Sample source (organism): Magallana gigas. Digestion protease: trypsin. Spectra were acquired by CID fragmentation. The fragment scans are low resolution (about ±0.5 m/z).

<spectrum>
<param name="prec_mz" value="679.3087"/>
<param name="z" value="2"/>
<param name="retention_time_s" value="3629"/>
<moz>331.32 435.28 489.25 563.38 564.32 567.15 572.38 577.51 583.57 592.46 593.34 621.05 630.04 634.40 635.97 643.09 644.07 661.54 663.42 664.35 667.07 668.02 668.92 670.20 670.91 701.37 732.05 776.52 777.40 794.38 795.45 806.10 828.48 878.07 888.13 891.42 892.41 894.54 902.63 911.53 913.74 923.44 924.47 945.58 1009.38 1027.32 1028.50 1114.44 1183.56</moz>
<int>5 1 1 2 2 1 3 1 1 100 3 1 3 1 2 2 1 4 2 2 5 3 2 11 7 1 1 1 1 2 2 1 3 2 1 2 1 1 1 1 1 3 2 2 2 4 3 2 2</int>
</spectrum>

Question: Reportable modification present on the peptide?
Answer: Yes. To report: carbamidomethylation on C6.

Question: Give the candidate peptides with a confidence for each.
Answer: SSPYEC(cam)GFVSPK (0.99)

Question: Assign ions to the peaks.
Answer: {"y3": 331.32, "y7": 794.38, "y8": 923.44, "y10^2+": 592.46, "y11^2+": 635.97, "b9": 1027.32, "b10": 1114.44, "precursor-H2O^2+": 670.20, "y8 isotope": 924.47, "b9 isotope": 1028.50}

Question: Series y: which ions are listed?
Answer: y3, y7, y8, y10 and y11.